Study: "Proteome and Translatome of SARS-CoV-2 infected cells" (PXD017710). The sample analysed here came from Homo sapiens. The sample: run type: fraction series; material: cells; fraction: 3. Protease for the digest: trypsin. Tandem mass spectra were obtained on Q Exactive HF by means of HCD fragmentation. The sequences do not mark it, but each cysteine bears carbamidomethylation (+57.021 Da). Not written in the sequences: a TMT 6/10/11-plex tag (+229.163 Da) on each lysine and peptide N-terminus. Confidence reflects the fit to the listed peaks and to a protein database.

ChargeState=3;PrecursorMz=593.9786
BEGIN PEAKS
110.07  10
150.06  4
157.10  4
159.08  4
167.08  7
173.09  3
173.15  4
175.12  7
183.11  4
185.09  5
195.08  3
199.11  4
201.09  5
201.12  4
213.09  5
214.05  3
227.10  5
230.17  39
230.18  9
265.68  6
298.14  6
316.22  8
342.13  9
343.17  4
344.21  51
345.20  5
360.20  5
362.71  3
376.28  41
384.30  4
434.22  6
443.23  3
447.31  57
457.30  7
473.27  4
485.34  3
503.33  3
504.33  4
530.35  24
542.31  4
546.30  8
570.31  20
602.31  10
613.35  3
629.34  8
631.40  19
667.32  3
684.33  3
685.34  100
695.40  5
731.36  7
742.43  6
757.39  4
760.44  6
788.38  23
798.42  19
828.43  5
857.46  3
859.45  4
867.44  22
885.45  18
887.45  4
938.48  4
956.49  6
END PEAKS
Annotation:
m/z 376.28: y1
m/z 447.31: y2
m/z 695.40: y4
m/z 344.21: b1
m/z 570.31: b3
m/z 685.34: b4
m/z 798.42: b5
m/z 885.45: b6
m/z 956.49: b7
m/z 530.35: y3-CH4SO
m/z 631.40: y4-CH4SO
m/z 760.44: y5-CH4SO
m/z 667.32: b4-H2O
m/z 867.44: b6-H2O
m/z 938.48: b7-H2O
m/z 316.22: a1
m/z 542.31: a3
m/z 857.46: a6
m/z 159.08: internal SA
m/z 173.09: internal AE-CO
m/z 183.11: internal LS-H2O
m/z 199.11: internal PE-CO
m/z 201.09: internal AE
m/z 201.12: internal LS
m/z 227.10: internal PE
m/z 342.13: internal PED
m/z 230.17: intact tag
Putative peptide: NPEDLSAETM[Oxidation]AK
Probability correct: 99%
Competing matches: none
Mods: oxidation on M10; Precursor mass error: +0.8 ppm; From protein: Protein phosphatase methylesterase 1 (PPME1, Q9Y570); Protein positions: 122-133; Taxon: Homo sapiens; Precursor neutral mass: 1778.914 Da; Stretches of unproven order: P2-E3, T9-M10